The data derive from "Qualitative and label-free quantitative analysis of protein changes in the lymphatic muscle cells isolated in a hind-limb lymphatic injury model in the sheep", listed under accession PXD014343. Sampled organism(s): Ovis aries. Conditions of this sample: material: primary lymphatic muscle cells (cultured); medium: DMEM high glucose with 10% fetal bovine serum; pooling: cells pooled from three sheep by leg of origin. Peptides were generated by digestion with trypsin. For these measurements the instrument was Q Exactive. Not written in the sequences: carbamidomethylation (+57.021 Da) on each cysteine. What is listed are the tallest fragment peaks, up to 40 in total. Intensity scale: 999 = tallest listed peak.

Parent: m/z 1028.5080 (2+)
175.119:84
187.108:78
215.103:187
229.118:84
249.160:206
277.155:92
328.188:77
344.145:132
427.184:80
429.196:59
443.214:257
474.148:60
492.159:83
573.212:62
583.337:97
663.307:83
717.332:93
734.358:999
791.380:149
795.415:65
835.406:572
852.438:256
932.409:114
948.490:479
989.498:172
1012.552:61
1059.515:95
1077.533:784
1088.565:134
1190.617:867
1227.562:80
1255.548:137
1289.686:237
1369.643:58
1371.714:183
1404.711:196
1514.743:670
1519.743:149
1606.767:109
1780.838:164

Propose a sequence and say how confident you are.
1. VDIDVPDVDVHGPDWHLK - high

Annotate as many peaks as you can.
187.108 → a2
215.103 → b2
328.188 → b3
344.145 → DID internal
427.184 → DVPD internal
429.196 → DVDV internal
443.214 → b4
583.337 → y4
663.307 → PDVDVH internal
795.415 → y6
852.438 → y7
989.498 → y8
1088.565 → y9
1514.743 → y13

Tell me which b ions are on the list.
b2, b3 and b4.

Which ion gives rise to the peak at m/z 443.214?
m/z 443.214 corresponds to b4, i.e. the first 4 residues (VDID), charge 1+.

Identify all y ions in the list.
y4, y6, y7, y8, y9 and y13.

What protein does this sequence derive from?
PDZ domain-containing protein (JEQ12_011133, A0A835ZU67), residues 2837 to 2854; the same sequence is also encoded elsewhere (other genes: 1).